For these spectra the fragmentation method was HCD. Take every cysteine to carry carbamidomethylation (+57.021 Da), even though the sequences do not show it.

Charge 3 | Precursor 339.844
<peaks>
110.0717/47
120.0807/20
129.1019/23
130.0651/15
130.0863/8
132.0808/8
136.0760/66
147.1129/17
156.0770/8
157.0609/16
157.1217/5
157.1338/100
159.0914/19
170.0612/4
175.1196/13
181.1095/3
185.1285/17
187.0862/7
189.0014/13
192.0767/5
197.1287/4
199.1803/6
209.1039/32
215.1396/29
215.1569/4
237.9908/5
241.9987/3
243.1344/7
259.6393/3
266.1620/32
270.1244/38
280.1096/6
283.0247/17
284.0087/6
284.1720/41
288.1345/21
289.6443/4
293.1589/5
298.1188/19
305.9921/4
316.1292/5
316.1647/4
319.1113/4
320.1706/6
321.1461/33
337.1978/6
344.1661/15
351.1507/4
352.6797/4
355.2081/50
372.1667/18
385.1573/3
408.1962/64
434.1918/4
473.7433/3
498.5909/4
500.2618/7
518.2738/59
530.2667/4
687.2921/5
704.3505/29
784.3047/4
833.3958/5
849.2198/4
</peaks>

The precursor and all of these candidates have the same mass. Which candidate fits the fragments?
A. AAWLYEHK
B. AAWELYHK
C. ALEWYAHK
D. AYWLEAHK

C = ALEWYAHK.

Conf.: very high, 99%
Peak identities: {"157.13": "a2", "136.08": "imm Y", "408.20": "y6-H2O²⁺", "518.27": "y4", "355.21": "y3", "110.07": "imm H", "284.17": "y2", "209.10": "internal AH", "266.16": "y2-H2O", "704.35": "y5", "215.14": "internal LE-CO", "129.10": "y1-H2O", "288.13": "internal EW-CO", "298.12": "internal EW-H2O", "159.09": "imm W", "372.17": "internal YAH", "147.11": "y1", "185.13": "b2", "344.17": "y5-NH3²⁺", "130.09": "y1-NH3", "500.26": "y4-H2O", "243.13": "internal LE", "337.20": "y3-H2O", "316.13": "internal EW", "833.40": "y6", "352.68": "y5²⁺", "316.16": "y7³⁺", "473.74": "y7²⁺", "259.64": "y4²⁺", "181.11": "internal AH-CO"}